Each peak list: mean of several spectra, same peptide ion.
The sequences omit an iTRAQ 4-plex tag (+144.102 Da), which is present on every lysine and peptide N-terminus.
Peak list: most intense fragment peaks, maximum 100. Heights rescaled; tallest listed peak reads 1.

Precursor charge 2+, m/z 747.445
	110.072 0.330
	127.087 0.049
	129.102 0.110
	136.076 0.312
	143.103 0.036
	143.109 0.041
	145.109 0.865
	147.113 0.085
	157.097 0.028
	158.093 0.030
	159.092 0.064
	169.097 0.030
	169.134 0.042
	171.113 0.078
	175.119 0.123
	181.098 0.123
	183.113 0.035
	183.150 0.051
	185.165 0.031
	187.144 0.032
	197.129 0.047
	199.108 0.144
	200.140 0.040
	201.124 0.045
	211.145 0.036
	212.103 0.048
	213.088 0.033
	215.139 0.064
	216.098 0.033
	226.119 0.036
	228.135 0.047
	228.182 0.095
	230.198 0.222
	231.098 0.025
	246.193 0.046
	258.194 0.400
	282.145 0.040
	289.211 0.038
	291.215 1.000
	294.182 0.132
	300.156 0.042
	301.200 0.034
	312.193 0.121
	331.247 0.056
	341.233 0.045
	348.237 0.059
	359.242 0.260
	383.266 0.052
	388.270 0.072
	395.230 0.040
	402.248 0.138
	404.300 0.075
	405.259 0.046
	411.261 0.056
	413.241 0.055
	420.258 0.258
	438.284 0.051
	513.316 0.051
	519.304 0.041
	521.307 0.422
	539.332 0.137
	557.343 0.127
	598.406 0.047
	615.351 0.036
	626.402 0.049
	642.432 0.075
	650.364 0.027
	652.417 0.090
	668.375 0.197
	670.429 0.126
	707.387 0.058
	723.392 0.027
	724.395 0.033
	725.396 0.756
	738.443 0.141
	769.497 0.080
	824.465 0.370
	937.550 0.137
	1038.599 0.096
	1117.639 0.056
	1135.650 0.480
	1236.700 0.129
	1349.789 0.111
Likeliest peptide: LTPTLVGFTEK (confident, 99%)
Modifications: only the fixed ones | Molecular formula: C64[13C]6H116N14[15N]2O19 | Theoretical neutral mass: 1492.8745 Da | Matched intensity: 76% | Residues whose order the peaks leave open: none
Annotated peaks: 129.102: internal VG-CO | 145.109: tag ion | 157.097: internal VG | 171.113: internal TP-CO | 181.098: internal TP-H2O | 187.144: internal TL-CO | 197.129: internal TL-H2O | 199.108: internal TP | 213.088: internal TE-H2O | 215.139: internal TL | 230.198: a1 | 231.098: internal TE | 258.194: b1 | 282.145: internal TPT-H2O | 291.215: y1 | 294.182: internal PTL-H2O | 300.156: internal TPT | 312.193: internal PTL | 331.247: a2 | 341.233: b2-H2O | 359.242: b2 | 402.248: y2-H2O | 411.261: internal PTLV | 413.241: internal TPTL | 420.258: y2 | 438.284: b3-H2O | 521.307: y3 | 539.332: b4-H2O | 557.343: b4 | 615.351: internal PTLVGF | 642.432: a5 | 650.364: y4-H2O | 652.417: b5-H2O | 668.375: y4 | 670.429: b5 | 707.387: y5-H2O | 725.396: y5 | 738.443: precursor-H2O++ | 769.497: b6 | 824.465: y6 | 937.550: y7 | 1038.599: y8 | 1117.639: y9-H2O | 1135.650: y9 | 1236.700: y10

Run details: This one is from Plasmodium falciparum. Tandem mass spectra were obtained by HCD.